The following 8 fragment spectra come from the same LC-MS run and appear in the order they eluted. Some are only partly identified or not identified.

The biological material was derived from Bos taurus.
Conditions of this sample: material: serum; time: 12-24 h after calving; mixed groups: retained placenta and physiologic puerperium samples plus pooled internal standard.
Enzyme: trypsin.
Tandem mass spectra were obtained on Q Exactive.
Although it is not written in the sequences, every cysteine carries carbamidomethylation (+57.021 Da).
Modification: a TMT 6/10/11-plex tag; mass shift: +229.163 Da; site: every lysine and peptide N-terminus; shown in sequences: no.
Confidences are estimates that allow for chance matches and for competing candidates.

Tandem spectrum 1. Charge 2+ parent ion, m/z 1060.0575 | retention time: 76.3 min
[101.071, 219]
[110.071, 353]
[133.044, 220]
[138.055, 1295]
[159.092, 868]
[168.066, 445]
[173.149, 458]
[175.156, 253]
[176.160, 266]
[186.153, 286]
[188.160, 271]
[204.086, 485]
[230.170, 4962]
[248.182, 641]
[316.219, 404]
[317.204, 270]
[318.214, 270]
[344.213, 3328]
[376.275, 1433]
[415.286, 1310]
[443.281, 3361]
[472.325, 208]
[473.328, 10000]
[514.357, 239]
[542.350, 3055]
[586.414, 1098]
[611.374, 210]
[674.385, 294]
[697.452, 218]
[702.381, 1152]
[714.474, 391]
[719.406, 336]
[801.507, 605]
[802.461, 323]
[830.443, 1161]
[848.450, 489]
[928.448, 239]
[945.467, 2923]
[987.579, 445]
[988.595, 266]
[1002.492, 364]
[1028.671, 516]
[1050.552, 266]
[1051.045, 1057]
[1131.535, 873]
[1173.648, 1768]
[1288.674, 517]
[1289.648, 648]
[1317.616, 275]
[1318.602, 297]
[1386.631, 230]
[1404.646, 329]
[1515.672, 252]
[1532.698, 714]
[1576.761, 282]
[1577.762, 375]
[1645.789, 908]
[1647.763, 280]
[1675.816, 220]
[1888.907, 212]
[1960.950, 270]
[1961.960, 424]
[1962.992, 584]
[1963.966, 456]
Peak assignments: 376.275 = y1 +K, 473.328 = y2 +P, 586.414 = y3 +L, 714.474 = y4 +Q, 801.507 = y5 +S, 987.579 = y6 +W, 1173.648 = y8 +GE, 1288.674 = y9 +N(deam), 1576.761 = y11 +CQ, 1675.816 = y12 +V, 344.213 = b1 +N, 443.281 = b2 +V, 542.350 = b3 +V, 702.381 = b4 +C, 830.443 = b5 +Q, 945.467 = b6 +N(deam), 1002.492 = b7 +G, 1131.535 = b8 +E, 1317.616 = b9 +W, 1404.646 = b10 +S, 1532.698 = b11 +Q, 1645.789 = b12 +L, 697.452 = y4-NH3, 928.448 = b6-NH3, 1386.631 = b10-H2O, 1515.672 = b11-NH3, 316.219 = a1, 415.286 = a2, 514.357 = a3, 674.385 = a4, 1050.552 = prec-H2O²⁺, 1051.045 = prec-NH3²⁺, 101.071 = imm. Q, 133.044 = imm. C(cam), 159.092 = imm. W, 230.170 = intact tag, 1577.762 = y11 iso1
Top candidate: NVVCQN(deam)GEWSQLPK via the M+1 peak
Assignment confidence: 90%
Protein match: LOC790886 protein (LOC790886, A6QPD4) | Neutral mass: 2118.100 Da (M+1 peak) | Order not shown by the fragments: none

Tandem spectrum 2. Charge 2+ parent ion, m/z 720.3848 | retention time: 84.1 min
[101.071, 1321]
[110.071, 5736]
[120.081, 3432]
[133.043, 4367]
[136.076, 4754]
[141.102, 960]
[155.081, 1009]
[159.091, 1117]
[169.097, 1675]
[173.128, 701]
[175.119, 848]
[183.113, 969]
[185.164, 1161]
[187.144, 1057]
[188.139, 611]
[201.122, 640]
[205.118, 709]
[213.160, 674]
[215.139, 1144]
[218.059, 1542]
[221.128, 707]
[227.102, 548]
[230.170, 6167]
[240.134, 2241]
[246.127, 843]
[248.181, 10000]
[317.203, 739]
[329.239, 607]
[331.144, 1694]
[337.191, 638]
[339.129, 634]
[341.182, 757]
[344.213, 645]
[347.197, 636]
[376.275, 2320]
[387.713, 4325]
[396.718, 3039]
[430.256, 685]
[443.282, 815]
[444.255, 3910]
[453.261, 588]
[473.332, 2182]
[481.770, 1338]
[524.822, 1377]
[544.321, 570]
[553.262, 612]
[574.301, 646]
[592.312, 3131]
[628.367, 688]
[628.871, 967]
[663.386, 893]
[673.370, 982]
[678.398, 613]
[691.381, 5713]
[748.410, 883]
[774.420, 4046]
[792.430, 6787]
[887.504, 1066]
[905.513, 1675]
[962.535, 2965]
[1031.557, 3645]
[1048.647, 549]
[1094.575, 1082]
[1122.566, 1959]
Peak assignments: 205.118 = y2 +VS, 317.203 = b1 +S, 592.312 = b4 +SST, 691.381 = b5 +V, 792.430 = b6 +T, 905.513 = b7 +L, 962.535 = b8 +G, 1122.566 = b9 +C, 574.301 = b4-H2O, 673.370 = b5-H2O, 774.420 = b6-H2O, 887.504 = b7-H2O, 663.386 = a5, 1094.575 = a9, 331.144 = internal-LGC, 133.043 = imm. C(cam), 230.170 = intact tag
Top candidate: SSSTVTLGCLVS
Assignment confidence: 99%
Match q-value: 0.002 | Neutral mass: 1438.755 Da | Specificity: one end was not made by the enzyme | Order not shown by the fragments: S2-T4, V11-S12

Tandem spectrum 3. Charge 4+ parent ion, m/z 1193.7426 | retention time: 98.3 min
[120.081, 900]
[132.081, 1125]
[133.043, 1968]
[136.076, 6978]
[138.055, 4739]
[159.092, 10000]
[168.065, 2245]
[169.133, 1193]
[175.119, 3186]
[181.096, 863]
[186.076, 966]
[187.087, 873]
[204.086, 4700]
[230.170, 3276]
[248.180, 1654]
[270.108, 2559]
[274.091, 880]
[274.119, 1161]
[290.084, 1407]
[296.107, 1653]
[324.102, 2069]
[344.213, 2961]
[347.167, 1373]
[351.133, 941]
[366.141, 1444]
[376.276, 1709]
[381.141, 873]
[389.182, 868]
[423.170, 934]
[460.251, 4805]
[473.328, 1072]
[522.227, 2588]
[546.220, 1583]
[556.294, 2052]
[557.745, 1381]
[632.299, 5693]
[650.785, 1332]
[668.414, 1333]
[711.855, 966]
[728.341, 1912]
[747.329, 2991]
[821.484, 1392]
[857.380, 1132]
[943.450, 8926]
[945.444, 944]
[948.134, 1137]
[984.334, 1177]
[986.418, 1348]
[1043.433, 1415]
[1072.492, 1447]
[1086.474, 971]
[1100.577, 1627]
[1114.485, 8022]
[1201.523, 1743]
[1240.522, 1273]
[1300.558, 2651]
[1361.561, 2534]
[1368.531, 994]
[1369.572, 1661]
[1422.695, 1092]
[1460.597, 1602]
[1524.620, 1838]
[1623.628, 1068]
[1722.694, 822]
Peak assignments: 175.119 = y1 +R, 347.167 = y3 +GD, 460.251 = y4 +L, 632.299 = y6 +GD, 747.329 = y7 +D, 943.450 = y9 +PV, 1072.492 = y10 +E, 1201.523 = y11 +E, 1361.561 = y12 +C, 1524.620 = y13 +Y, 344.213 = b1 +N, 556.294 = b3 +PD, 728.341 = b5 +GD, 857.380 = b6 +E, 986.418 = b7 +E, 1043.433 = b8 +G, 1114.485 = b9 +A, 1300.558 = b10 +W, 1460.597 = b11 +C, 270.108 = internal-PDG, 296.107 = internal-CY-CO, 324.102 = internal-CY, 423.170 = internal-CYV, 546.220 = internal-PGDFE, 120.081 = imm. F, 133.043 = imm. C(cam), 136.076 = imm. Y, 159.092 = imm. W, 230.170 = intact tag
Top candidate: NPDGDEEGAWCYVADQPGDFEYCDLNYCEEPVDGDLGDR via the M+1 peak
Assignment confidence: 85%
Not ruled out: NPDGDEEGAWCYVADQPGDFEYCDLN(deam)YCEEPVDGDLGDR (10%)
A deamidated peptide is hard to tell from a heavier isotope of the unmodified one.
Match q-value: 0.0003 | Protein match: Prothrombin (F2, P00735) | Neutral mass: 4770.941 Da (M+1 peak) | Order not shown by the fragments: P2-D3, G4-D5, Y12-N26, P31-V32, G34-D35, G37-D38

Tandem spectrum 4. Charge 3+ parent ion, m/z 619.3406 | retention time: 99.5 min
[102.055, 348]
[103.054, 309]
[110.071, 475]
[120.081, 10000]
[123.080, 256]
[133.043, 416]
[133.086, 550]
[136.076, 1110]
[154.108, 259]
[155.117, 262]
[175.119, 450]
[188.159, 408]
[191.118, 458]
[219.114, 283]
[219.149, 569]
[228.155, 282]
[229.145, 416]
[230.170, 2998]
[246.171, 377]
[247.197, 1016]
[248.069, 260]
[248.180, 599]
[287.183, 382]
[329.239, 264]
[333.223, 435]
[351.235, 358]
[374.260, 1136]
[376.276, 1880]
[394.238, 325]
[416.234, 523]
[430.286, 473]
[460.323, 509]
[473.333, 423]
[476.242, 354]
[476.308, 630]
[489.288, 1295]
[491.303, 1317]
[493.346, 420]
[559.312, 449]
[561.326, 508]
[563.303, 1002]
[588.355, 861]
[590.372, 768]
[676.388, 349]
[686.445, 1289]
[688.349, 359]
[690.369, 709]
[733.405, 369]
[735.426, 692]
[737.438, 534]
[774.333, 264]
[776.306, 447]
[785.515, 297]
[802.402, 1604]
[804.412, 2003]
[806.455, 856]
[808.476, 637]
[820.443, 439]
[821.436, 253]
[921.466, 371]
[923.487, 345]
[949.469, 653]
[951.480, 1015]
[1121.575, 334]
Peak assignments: 376.276 = y1 +K, 491.303 = y2 +D, 590.372 = y3 +V, 737.438 = y4 +F, 808.476 = y5 +A, 430.286 = b2 +TV, 688.349 = b4 +M(ox)E(-h2o), 802.402 = b5 +N, 949.469 = b6 +F, 559.312 = b3-H2O, 921.466 = a6, 120.081 = imm. F, 230.170 = intact tag
Top candidate: TVM(ox)E(-h2o)NFVAFVDK
Assignment confidence: 45%
Not ruled out: T(-h2o)VM(ox)ENFVAFVDK (45%)
Positional isomers that this scan does not fully resolve.
Protein match: Albumin (ALB, P02769) | Neutral mass: 1855.000 Da

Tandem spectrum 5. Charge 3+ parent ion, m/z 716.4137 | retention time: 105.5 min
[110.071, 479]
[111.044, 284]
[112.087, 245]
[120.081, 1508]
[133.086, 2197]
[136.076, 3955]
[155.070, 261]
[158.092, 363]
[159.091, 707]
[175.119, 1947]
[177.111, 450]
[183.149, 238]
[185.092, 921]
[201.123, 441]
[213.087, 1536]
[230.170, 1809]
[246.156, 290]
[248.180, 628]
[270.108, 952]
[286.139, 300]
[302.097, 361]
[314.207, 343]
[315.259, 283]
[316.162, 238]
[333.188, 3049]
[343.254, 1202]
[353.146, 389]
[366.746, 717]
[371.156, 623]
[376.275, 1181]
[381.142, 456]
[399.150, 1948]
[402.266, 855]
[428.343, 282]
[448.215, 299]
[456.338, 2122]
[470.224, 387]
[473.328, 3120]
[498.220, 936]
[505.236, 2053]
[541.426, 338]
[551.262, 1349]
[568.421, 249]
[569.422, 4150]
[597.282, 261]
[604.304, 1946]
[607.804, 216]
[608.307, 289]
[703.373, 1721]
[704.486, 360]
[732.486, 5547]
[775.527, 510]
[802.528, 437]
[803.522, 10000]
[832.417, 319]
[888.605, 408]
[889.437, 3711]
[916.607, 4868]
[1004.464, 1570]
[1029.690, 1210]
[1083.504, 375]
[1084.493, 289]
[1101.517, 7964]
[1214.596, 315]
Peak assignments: nothing assigned
Top candidate: no peptide assigned
Neutral mass: 2146.219 Da

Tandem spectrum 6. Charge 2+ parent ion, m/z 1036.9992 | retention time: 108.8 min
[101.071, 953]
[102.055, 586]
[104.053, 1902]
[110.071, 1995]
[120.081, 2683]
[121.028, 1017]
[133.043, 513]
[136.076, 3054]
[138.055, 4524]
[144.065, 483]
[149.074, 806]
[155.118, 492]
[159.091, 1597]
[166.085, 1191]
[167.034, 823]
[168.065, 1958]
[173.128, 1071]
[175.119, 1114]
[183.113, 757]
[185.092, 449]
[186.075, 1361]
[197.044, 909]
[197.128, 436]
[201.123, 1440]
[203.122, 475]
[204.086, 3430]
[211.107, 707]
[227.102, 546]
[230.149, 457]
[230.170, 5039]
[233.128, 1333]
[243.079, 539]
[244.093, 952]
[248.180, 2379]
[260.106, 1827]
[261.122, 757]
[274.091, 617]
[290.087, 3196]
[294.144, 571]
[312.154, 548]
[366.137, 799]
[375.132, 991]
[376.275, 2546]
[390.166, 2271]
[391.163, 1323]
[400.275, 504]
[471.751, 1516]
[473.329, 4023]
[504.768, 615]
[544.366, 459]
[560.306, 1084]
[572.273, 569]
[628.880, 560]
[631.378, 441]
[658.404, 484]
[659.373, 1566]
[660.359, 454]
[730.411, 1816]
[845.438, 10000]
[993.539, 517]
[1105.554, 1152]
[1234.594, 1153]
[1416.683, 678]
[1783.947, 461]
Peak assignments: 166.085 = y1 +F, 400.275 = b2 +GI, 560.306 = b3 +C, 659.373 = b4 +V, 730.411 = b5 +A, 845.438 = b6 +D, 1105.554 = b8 +PY, 1234.594 = b9 +E, 391.163 = y3-H2O, 631.378 = a4, 375.132 = internal-MQD, 390.166 = internal-PYE, 101.071 = imm. Q, 102.055 = imm. E, 104.053 = imm. M, 120.081 = imm. F, 133.043 = imm. C(cam), 136.076 = imm. Y, 230.170 = intact tag
Top candidate: GICVADPYEVTVMQDF
Assignment confidence: 99%
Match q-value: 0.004 | Protein match: Complement C3 (C3, Q2UVX4) | Neutral mass: 2071.984 Da | Specificity: one end was not made by the enzyme | Order not shown by the fragments: G1-I2, P7-Y8, V10-D15

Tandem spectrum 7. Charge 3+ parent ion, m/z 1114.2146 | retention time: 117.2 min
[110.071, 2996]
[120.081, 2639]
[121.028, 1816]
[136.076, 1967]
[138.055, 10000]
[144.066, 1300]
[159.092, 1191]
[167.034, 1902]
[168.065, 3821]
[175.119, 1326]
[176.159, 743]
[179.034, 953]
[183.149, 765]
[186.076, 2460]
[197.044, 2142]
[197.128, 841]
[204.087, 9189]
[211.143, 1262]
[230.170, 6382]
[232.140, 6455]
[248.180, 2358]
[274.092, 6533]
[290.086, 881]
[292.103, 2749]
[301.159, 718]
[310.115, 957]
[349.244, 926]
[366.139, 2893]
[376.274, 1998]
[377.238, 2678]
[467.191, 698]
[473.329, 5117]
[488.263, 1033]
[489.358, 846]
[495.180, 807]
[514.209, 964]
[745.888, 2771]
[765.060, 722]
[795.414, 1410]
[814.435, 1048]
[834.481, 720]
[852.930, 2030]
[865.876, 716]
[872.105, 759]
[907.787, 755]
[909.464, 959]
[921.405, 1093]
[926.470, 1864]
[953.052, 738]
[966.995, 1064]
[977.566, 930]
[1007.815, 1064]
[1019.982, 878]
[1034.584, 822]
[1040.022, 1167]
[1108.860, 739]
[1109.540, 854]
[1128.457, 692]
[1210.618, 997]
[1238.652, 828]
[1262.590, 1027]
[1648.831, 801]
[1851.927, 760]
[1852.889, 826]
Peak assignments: 175.119 = y1 +R, 232.140 = y2 +G, 921.405 = y8, 1262.590 = y11 +LEV, 377.238 = b1 +F, 977.566 = b6, 1034.584 = b7 +G, 745.888 = b11²⁺, 795.414 = b12²⁺ +V, 852.930 = b13²⁺ +D, 909.464 = b14²⁺ +L, 1040.022 = b16²⁺ +NF, 1210.618 = b19²⁺ +LEV, 349.244 = a1, 310.115 = internal-GHD, 110.071 = imm. H, 120.081 = imm. F, 136.076 = imm. Y, 230.170 = intact tag
Top candidate: FPLYNLGFGHDVDLNFLEVMSLENN(deam)GR
Assignment confidence: 75%
Neutral mass: 3339.622 Da

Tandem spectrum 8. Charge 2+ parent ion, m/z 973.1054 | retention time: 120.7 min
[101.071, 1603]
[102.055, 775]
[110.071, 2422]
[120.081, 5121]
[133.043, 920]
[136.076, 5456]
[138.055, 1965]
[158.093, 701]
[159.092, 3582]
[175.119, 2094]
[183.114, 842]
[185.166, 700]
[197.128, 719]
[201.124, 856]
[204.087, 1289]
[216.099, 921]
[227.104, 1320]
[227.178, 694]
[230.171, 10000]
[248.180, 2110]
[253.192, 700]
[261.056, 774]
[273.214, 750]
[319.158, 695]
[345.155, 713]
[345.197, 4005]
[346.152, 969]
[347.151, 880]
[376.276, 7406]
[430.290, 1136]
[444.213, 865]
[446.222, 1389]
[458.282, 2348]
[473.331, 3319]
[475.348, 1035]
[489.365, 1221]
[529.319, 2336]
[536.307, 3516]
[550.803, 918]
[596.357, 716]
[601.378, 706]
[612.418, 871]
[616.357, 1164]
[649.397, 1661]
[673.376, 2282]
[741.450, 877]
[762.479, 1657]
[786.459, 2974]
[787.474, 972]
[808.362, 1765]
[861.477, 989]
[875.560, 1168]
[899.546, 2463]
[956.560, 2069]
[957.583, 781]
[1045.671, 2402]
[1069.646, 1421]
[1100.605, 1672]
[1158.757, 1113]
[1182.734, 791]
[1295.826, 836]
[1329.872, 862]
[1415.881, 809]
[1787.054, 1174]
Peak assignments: 376.276 = y1 +K, 536.307 = y2 +C, 649.397 = y3 +I, 762.479 = y4 +L, 875.560 = y5 +L, 1045.671 = y7 +GL, 1158.757 = y8 +I, 1415.881 = y11 +SGL, 345.197 = b1 +D, 458.282 = b2 +L, 529.319 = b3 +A, 616.357 = b4 +S, 673.376 = b5 +G, 786.459 = b6 +L, 899.546 = b7 +I, 956.560 = b8 +G, 1069.646 = b9 +L, 1182.734 = b10 +L, 1295.826 = b11 +L, 430.290 = a2, 216.099 = internal-ASG, 133.043 = imm. C(cam), 230.171 = intact tag
Top candidate: DLASGLIGLLLICK via the M+1 peak
Assignment confidence: 99%
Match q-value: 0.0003 | Protein match: Coagulation factor V (F5, Q28107) | Neutral mass: 1944.196 Da (M+1 peak) | Order not shown by the fragments: none